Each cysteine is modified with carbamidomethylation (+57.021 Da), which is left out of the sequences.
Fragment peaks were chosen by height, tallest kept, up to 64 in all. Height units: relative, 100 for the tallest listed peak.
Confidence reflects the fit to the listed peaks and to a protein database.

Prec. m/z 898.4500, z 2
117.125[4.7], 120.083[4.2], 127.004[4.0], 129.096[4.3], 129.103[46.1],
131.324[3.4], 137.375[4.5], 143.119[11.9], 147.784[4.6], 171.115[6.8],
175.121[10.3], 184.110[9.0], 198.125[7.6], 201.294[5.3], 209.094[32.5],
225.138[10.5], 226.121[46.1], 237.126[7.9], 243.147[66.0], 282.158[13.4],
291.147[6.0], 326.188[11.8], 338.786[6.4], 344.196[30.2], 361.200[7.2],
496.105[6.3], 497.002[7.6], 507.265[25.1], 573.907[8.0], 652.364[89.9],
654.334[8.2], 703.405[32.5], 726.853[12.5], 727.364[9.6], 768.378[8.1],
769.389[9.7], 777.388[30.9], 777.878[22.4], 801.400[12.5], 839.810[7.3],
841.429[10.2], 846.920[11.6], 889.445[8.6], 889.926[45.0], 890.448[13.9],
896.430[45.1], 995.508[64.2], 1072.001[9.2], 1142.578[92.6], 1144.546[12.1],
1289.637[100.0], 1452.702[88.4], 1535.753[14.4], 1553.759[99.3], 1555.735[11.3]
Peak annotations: 175.121 = y1 +R, 361.200 = y2 +W, 652.364 = y4 +KY, 896.430 = y6 +ED, 995.508 = y7 +V, 1142.578 = y8 +F, 1289.637 = y9 +F, 1452.702 = y10 +Y, 726.853 = y10++, 1553.759 = y11 +T, 777.388 = y11++, 841.429 = y12++ +K, 243.147 = b2 +NK, 344.196 = b3 +T, 507.265 = b4 +Y, 654.334 = b5 +F, 801.400 = b6 +F, 1144.546 = b9 +VED, 1535.753 = y11-H2O, 768.378 = y11-H2O++, 225.138 = b2-H2O, 226.121 = b2-NH3, 326.188 = b3-H2O, 889.445 = parent-H2O++, 889.926 = parent-NH3++, 120.083 = Imm-F
First choice: NKTYFFVEDKYWR [0.99]
Chemical formula: C87H118N20O22 | Share of listed intensity explained: 74% | Cleavages seen: 10 of 12 | Observed mass: 1794.885 Da | Order taken from the database: E8-D9, K10-Y11

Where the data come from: Species of origin: Homo sapiens. Proteolysis was carried out with trypsin. Fragmentation mode: HCD.